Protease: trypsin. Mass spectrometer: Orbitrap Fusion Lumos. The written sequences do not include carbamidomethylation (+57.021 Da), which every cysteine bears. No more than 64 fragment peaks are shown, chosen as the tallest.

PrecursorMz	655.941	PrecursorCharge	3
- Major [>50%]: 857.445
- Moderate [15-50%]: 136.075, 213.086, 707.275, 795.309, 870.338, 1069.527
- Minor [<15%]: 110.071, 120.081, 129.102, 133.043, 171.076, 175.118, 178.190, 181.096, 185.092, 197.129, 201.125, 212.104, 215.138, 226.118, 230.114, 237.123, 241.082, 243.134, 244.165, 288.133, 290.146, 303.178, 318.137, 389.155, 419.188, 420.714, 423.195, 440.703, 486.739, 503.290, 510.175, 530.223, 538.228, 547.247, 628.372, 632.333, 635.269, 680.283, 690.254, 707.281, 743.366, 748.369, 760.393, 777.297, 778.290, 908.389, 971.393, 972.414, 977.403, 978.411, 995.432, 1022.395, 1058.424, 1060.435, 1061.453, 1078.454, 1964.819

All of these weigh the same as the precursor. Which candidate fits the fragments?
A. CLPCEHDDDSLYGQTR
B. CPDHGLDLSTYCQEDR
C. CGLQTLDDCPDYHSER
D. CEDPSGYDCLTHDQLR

B = CPDHGLDLSTYCQEDR.

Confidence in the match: 0.99
Interpreted peaks:
m/z 707.275: y5+
m/z 795.309: b7+
m/z 870.338: y6+
m/z 136.075: immonium Y
m/z 213.086: PD internal
m/z 547.247: y4+
m/z 175.118: y1+
m/z 908.389: b8+
m/z 971.393: y7+
m/z 1058.424: y8+
m/z 680.283: b6+
m/z 133.043: a1+
m/z 419.188: y3+
m/z 185.092: PD-CO internal
m/z 290.146: y2+
m/z 777.297: b7-H2O+
m/z 530.223: y4-NH3+
m/z 690.254: y5-NH3+
m/z 977.403: b9-H2O+
m/z 110.071: immonium H
m/z 995.432: b9+
m/z 1078.454: b10-H2O+
m/z 510.175: b4+
m/z 389.155: b7-H2O++
m/z 201.125: LS internal